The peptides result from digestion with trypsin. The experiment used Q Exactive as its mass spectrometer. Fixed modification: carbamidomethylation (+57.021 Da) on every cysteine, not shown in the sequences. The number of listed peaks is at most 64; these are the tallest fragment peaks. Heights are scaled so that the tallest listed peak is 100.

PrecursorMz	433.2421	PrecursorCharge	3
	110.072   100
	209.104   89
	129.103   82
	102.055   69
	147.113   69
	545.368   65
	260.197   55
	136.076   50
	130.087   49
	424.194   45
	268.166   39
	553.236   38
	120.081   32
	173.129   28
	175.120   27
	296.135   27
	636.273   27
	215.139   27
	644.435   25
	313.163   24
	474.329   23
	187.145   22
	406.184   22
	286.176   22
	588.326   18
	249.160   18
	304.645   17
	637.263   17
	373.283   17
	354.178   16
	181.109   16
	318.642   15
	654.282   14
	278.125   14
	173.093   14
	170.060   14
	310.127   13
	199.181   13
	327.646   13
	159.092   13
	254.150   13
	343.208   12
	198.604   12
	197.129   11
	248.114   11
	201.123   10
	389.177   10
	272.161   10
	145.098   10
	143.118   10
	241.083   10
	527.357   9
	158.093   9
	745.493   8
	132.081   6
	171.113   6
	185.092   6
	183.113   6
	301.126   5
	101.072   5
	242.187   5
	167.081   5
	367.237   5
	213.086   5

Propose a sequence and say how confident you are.
1. HASQETVATILK	very high, 99%

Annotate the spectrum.
101.072 (imm Q), 102.055 (imm E), 110.072 (imm H), 129.103 (y1-H2O), 130.087 (y1-NH3), 143.118 (internal VA-CO), 145.098 (internal AT-CO), 147.113 (y1), 171.113 (internal VA), 173.093 (internal AT), 173.129 (internal TV-CO), 181.109 (a2), 183.113 (internal TV-H2O), 187.145 (y3²⁺), 197.129 (internal TI-H2O), 201.123 (internal TV), 209.104 (b2), 215.139 (internal TI), 242.187 (y2-H2O), 254.150 (internal TVA-H2O), 260.197 (y2), 268.166 (internal ATI-H2O), 272.161 (internal TVA), 278.125 (b3-H2O), 286.176 (internal ATI), 296.135 (b3), 318.642 (b6-H2O²⁺), 327.646 (b6²⁺), 373.283 (y3), 406.184 (b4-H2O), 424.194 (b4), 474.329 (y4), 527.357 (y5-H2O), 545.368 (y5), 553.236 (b5), 636.273 (b6-H2O), 637.263 (b6-NH3), 644.435 (y6), 654.282 (b6)

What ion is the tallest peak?
m/z 110.072 corresponds to imm H, i.e. the immonium ion of histidine.

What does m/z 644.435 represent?
Ion y6 is the peak at m/z 644.435: the last 6 residues (VATILK), charge 1+.

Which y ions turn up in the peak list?
y1, y2, y3, y4, y5 and y6.